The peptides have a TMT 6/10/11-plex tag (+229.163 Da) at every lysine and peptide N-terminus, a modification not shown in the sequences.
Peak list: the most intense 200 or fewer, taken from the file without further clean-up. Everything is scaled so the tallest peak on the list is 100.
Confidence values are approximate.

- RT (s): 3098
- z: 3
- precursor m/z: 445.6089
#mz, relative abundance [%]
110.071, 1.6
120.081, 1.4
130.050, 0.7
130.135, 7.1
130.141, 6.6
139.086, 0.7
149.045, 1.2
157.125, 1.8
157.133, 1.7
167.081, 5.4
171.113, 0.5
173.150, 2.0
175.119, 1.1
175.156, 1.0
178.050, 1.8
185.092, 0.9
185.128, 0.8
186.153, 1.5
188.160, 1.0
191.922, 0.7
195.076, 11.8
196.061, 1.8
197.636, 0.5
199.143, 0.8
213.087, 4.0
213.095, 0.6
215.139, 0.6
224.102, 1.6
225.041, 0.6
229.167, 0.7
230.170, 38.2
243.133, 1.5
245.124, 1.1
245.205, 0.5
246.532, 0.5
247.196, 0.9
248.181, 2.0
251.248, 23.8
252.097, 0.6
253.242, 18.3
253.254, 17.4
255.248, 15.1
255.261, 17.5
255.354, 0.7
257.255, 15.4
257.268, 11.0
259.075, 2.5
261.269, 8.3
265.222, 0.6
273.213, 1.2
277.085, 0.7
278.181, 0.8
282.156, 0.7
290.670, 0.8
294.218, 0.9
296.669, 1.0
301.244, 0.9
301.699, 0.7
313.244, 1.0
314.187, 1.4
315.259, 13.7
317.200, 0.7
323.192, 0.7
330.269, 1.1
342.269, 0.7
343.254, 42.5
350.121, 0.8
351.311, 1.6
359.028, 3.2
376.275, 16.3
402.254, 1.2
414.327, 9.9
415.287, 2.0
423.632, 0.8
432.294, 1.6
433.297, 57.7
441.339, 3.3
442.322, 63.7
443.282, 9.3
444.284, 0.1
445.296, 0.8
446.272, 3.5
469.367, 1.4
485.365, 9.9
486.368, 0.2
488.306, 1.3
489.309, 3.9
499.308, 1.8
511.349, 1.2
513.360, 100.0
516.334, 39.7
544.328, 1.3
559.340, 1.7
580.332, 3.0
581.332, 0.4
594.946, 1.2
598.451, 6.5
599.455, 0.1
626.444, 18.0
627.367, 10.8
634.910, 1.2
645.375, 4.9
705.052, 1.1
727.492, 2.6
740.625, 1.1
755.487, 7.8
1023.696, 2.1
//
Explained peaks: {"376.275": "y1", "433.297": "y2", "580.332": "y3", "290.670": "y3(2+)", "343.254": "b1", "442.322": "b2", "513.360": "b3", "626.444": "b4", "755.487": "b5", "415.287": "y2-18", "516.334": "y3-64", "282.156": "y3-17(2+)", "645.375": "y4-64", "315.259": "a1", "414.327": "a2", "485.365": "a3", "598.451": "a4", "727.492": "a5", "157.133": "int. AL-28", "171.113": "int. VA", "185.128": "int. AL", "215.139": "int. LE-28", "243.133": "int. LE", "259.075": "int. EM[+15.9949]-18", "277.085": "int. EM[+15.9949]", "230.170": "tag ion", "130.135": "tag reporter", "130.141": "tag reporter", "486.368": "a3 M+1", "581.332": "y3 M+1", "599.455": "a4 M+1"}
Candidate: LVALEM[+15.9949]GK
Confidence in the match: near certain
Other possibilities: none in contention
Chemical formula: C54[13C]8H109N11[15N]2O16S | Monoisotopic mass: 1333.8045 Da | Precursor mass error: +0.3 ppm | Explained intensity: 65% | Backbone bonds with an ion: 7 of 7 | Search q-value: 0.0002 | Observed mass: 1333.805 Da

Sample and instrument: Species of origin: Lathyrus oleraceus subsp. oleraceus. Protease: trypsin. Spectra from Q Exactive.